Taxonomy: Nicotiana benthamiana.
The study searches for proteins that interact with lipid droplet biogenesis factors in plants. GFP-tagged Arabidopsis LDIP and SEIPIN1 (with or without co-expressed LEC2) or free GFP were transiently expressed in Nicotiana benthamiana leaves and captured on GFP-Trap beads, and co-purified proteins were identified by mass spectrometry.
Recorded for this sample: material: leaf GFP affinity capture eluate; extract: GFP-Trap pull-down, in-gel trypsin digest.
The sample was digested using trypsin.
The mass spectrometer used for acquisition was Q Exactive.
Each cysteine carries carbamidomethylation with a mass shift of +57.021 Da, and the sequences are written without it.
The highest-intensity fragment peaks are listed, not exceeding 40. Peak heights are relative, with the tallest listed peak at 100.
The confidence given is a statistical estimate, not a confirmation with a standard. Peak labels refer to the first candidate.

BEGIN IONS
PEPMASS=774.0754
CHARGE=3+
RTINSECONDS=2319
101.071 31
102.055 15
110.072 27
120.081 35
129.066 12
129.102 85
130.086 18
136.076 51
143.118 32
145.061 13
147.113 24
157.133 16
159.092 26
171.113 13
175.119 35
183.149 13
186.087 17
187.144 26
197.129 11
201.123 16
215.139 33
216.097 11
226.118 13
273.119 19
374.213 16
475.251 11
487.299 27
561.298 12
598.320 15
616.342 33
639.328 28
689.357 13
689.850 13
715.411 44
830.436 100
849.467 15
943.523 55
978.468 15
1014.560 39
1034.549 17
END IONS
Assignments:
ion	m/z
y1	175.119
y4	487.299
y5	616.342
y6	715.411
y7	830.436
y8	943.523
y9	1014.560
b3	374.213
b5	639.328
b7	849.467
b10	1034.549
b11++	561.298
b14++	689.357
b2-CH4SO	197.129
internal-GA	129.066
internal-LG-CO	143.118
internal-SG	145.061
internal-LG	171.113
internal-GQ	186.087
internal-GAS	216.097
internal-QP	226.118
internal-SGQ	273.119
imm Q	101.071
imm E	102.055
imm H	110.072
Ranked matches:
1. IM[Oxidation]IHQPLGGASGQAIDVEIQAR (confidence 99%)
PTMs: oxidation on M2 | Calculated monoisotopic mass: 2319.2005 Da | Explained intensity: 62% | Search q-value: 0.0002 | Observed mass: 2319.204 Da | Residues the ladder does not order: I1-I3, H4-Q5, P6-L7, G8-A10, G12-Q13, I19-A21